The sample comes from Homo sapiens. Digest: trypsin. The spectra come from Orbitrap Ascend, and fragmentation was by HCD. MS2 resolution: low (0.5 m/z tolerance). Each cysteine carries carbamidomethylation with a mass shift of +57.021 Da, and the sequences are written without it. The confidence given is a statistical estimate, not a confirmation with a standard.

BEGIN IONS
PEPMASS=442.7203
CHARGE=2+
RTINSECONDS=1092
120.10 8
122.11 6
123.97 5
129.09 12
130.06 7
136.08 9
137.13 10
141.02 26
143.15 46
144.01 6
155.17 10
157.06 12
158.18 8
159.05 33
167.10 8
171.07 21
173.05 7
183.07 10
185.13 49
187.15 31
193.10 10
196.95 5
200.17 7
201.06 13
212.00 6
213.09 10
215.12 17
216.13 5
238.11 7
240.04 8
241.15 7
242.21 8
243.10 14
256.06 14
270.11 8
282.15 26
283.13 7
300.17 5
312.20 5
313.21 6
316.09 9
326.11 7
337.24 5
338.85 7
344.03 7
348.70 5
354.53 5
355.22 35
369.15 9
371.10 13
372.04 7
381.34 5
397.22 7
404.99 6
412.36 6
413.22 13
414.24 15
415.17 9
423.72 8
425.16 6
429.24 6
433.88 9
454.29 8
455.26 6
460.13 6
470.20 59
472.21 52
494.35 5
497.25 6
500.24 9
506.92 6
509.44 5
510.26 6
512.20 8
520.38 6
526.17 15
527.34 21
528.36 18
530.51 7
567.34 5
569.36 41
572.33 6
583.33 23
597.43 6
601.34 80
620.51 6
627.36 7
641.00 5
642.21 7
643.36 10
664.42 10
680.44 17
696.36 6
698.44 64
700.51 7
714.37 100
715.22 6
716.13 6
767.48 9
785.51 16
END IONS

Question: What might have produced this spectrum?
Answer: GEEVDVAR(+10), 99%

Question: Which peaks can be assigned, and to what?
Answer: y1 at 185.13, y2 at 256.06, y3 at 355.22, y4 at 470.20, y5 at 569.36, y6 at 698.44, y7++ at 414.24, b2 at 187.15, b3 at 316.09, y1-H2O at 167.10, y2-H2O at 238.11, y3-H2O at 337.24, b4-H2O at 397.22, b5-H2O at 512.20, a2 at 159.05, parent-H2O++ at 433.88

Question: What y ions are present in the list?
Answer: y1, y2, y3, y4, y5, y6 and y7.

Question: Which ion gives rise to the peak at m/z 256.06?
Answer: Peak m/z 256.06 -> y2: the last 2 residues (AR), charge 1+.

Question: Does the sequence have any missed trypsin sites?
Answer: None were missed.